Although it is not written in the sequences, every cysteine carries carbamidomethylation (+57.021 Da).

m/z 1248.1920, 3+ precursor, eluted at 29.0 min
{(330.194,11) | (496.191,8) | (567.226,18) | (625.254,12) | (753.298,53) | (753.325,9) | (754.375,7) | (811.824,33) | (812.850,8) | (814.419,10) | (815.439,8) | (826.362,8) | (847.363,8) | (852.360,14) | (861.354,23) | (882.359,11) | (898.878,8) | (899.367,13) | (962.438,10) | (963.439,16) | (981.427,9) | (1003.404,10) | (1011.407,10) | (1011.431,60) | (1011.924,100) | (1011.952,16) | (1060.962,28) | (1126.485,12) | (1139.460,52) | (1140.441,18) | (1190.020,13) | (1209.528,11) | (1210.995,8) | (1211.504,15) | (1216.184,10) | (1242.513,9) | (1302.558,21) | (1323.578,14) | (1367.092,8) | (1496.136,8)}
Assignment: GAHGETEAEEGAPEGAEVPQGGEETSGAQQVEGAS[Phospho]PGR
Reliability: 90%
Molecular formula: C147H229N46O67P
Mass error: -3.3 ppm
Intensity explained: 67%
Backbone bonds with an ion: 12 of 37
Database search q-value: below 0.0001
Protein match: Chloride intracellular channel protein 6 (CLIC6, Q96NY7)
Protein positions: 78-115
Neutral mass: 3741.554 Da
Residues the ladder does not order: G1-A8, G11-A12, P13-E17, P19-Q20, G21-T25, S26-Q30, E32-G33, S35-R38
Peak assignments:
496.191,y4
567.226,y5
753.298,y7
753.325,b8
754.375,y8-H3PO4
811.824,b17^2
852.360,y8
861.354,b18^2
882.359,b9
898.878,y18^2
962.438,y20-H3PO4^2
1011.407,b10
1011.431,y20^2
1011.924,y20^2+i
1060.962,y21^2
1139.460,b12
1242.513,prec-NH3^3
1302.558,y26^2
1323.578,y13

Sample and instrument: The sample was prepared from Homo sapiens. Proteins were subjected to digestion with trypsin. Mass spectrometer used: autoflex.